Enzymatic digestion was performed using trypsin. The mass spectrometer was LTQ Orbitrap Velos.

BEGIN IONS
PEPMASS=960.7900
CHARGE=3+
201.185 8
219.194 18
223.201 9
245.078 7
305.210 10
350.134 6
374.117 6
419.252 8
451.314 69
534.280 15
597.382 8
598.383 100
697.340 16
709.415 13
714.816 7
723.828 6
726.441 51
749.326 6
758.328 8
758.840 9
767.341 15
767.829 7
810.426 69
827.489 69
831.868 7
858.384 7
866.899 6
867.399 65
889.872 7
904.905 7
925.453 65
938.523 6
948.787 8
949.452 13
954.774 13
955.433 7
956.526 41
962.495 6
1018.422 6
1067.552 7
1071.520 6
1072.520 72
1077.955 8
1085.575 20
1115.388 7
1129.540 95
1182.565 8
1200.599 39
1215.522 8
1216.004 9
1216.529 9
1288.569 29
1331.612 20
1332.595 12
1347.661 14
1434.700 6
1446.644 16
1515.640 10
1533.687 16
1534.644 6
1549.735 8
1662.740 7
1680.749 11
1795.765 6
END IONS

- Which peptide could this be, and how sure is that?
  [+304.2054]-NDYIDFGW[+15.9949]DSFDEETQFK[+304.2054]
Probability: 90%

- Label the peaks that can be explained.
  598.38 y2, 1129.54 b7, 1072.52 b6, 451.31 y1, 827.49 y4, 810.43 b4, 925.45 b5, 867.40 y11-H2O^2, 726.44 y3, 956.53 y5, 1200.60 y7, 1331.61 b8, 1085.58 y6, 1446.64 b9, 697.34 b3, 1533.69 b10, 534.28 b2, 1347.66 y8, 709.42 y3-NH3, 954.77 prec-H2O^3, 1680.75 b11, 305.21 intact tag, 1549.74 y10, 419.25 b1, 1067.55 y6-H2O, 1662.74 b11-H2O, 904.91 y12^2, 245.08 int(DE), 938.52 y5-H2O, 1434.70 y9, 1795.77 b12, 350.13 int(DSF), 374.12 int(DEE)